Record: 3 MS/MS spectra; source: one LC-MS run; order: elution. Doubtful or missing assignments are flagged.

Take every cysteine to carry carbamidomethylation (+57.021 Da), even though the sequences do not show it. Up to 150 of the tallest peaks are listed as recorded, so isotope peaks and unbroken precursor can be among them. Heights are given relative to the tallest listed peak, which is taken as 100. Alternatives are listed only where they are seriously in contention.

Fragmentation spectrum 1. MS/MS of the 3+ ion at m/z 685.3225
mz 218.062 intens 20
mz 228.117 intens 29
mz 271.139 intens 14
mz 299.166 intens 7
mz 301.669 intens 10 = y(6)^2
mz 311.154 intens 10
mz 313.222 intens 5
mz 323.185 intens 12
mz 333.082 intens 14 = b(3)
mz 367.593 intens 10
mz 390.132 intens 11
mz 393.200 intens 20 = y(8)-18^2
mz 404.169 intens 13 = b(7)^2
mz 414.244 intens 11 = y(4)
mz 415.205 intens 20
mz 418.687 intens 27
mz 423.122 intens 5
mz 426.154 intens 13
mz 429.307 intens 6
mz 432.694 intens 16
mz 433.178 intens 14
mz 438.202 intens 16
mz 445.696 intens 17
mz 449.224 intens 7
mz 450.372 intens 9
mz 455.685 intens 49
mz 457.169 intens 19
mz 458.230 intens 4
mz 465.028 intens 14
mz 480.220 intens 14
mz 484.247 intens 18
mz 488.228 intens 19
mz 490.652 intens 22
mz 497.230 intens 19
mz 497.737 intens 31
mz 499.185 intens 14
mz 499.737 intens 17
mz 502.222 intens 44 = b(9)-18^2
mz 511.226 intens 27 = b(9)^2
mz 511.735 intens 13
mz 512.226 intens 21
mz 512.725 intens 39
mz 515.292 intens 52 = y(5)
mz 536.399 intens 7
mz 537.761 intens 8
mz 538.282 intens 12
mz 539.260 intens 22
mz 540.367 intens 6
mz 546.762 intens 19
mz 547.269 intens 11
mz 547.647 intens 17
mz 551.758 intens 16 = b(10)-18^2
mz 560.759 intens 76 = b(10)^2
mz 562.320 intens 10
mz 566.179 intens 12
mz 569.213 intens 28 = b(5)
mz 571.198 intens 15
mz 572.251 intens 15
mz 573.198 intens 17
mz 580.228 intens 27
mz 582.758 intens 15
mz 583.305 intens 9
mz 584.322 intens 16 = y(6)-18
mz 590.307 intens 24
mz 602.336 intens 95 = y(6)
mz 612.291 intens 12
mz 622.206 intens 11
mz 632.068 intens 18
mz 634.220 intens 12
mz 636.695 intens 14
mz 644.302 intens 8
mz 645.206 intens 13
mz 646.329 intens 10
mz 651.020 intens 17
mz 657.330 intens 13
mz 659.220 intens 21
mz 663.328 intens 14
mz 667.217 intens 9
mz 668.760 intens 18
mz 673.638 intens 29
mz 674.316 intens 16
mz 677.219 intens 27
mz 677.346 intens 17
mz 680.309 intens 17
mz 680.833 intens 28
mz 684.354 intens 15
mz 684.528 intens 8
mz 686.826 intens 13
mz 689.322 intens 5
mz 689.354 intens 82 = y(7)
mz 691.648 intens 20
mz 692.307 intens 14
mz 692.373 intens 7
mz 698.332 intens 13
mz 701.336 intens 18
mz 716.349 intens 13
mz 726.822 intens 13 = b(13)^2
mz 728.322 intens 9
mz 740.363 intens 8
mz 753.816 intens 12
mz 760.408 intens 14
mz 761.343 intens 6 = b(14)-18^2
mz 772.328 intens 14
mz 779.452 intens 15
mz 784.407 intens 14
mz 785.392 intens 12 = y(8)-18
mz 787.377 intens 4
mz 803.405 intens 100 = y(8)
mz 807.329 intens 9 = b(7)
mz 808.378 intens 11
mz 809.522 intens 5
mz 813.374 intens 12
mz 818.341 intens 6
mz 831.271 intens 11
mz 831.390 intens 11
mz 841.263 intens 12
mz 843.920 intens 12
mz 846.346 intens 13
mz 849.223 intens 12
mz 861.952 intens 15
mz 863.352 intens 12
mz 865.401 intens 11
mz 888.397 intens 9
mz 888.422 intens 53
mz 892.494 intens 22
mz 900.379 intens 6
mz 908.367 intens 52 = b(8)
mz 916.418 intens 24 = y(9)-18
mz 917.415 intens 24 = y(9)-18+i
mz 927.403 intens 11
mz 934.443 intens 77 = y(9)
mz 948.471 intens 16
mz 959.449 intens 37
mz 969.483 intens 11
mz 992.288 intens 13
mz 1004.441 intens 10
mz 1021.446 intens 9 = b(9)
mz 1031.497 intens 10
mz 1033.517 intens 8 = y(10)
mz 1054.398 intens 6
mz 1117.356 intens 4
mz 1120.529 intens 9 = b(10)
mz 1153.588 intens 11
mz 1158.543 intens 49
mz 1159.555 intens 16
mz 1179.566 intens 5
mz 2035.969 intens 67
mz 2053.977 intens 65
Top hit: DGCVHTHTLVMNSSTGT[Dehydrated]VR
Assignment confidence: favoured
Next best: DGCVHTHTLVMNSST[Dehydrated]GTVR - outside chance
The site of the modification is ambiguous.

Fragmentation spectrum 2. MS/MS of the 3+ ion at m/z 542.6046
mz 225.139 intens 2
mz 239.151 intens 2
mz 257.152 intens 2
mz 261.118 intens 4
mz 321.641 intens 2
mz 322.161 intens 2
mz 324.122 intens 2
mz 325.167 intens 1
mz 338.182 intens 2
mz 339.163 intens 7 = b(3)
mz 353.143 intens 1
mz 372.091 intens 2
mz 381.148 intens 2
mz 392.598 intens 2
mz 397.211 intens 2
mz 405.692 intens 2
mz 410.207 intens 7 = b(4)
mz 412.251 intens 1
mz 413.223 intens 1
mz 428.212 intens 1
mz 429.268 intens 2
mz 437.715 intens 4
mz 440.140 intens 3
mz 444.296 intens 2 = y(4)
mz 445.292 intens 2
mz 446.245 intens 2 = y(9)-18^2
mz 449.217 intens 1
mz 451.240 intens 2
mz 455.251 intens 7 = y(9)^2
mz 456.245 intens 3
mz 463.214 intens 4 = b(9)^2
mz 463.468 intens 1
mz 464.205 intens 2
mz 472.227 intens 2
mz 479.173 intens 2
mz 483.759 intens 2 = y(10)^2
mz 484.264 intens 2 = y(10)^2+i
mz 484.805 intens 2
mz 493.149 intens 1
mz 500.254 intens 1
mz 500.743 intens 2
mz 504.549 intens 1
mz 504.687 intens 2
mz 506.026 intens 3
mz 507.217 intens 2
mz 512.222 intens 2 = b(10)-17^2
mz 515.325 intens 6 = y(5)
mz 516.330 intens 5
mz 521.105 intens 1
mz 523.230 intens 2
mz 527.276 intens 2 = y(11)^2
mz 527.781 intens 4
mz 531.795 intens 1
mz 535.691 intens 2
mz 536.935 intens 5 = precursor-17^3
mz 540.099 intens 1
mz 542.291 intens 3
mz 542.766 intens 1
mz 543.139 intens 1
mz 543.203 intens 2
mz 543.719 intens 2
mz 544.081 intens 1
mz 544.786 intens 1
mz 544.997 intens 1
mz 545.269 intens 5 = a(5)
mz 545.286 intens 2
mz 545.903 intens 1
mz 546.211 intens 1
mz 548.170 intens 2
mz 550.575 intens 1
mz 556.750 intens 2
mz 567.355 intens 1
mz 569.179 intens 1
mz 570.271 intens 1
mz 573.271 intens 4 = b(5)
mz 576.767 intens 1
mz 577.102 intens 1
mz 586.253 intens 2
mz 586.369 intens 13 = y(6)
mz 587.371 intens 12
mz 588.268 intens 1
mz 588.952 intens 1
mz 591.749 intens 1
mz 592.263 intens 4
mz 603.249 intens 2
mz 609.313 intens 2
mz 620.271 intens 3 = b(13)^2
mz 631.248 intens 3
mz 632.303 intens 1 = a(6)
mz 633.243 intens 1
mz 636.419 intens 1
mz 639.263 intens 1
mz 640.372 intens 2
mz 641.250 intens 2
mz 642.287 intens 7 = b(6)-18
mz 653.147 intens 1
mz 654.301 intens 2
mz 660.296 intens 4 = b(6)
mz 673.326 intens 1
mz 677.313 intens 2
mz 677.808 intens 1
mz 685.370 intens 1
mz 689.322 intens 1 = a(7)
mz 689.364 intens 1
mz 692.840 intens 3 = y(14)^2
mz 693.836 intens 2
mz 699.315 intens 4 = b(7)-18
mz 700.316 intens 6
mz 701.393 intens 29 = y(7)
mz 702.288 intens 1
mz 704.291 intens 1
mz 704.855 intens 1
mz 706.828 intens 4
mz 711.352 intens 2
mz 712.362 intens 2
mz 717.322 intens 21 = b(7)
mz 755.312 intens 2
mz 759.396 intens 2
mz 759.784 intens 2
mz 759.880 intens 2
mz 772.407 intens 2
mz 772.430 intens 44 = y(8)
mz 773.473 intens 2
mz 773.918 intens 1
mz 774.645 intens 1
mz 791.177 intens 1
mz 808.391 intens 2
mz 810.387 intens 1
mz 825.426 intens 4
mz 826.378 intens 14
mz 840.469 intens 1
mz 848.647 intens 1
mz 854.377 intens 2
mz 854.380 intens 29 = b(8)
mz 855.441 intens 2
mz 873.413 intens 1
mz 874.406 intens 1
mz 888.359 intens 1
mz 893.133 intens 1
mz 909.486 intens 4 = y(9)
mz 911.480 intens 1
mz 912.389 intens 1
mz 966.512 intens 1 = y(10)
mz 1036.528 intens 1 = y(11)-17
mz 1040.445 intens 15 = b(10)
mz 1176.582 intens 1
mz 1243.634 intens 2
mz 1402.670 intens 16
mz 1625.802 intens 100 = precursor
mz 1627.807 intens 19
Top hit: QLD[Dehydrated]AYSGHADAAGLVR
Assignment confidence: uncertain
Next best: QLDAYS[Dehydrated]GHADAAGLVR - outside chance
The site of the modification is ambiguous.

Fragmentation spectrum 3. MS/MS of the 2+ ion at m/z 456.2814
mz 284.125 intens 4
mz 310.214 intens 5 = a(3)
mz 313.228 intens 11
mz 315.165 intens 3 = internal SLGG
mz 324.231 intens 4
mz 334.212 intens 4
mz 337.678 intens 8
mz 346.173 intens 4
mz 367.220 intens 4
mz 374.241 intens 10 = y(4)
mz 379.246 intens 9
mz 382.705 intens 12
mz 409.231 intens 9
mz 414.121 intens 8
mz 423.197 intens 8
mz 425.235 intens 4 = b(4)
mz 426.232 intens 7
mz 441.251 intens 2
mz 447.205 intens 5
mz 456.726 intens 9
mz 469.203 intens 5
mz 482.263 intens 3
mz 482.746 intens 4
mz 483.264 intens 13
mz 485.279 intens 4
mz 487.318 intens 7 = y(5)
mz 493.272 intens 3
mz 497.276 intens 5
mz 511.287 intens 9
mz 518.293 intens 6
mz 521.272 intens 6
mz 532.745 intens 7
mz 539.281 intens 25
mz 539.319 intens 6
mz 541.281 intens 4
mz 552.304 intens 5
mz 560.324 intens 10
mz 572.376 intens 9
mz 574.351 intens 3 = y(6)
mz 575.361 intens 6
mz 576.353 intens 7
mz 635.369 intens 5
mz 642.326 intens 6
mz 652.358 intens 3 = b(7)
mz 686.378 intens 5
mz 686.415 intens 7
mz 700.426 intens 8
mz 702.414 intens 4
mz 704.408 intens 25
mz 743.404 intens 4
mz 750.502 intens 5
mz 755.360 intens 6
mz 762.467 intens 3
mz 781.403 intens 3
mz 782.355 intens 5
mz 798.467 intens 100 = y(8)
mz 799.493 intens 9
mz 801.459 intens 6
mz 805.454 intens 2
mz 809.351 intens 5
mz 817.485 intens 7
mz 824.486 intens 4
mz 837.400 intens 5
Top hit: LE[Dehydrated]LSLGGIK
Assignment confidence: favoured
Next best: LELS[Dehydrated]LGGIK - outside chance
The site of the modification is ambiguous.

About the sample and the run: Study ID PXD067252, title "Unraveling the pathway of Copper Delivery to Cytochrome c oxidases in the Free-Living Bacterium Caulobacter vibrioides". Organism of origin: Caulobacter vibrioides NA1000. Proteins were subjected to digestion with trypsin. Mass spectrometer used: timsTOF Pro.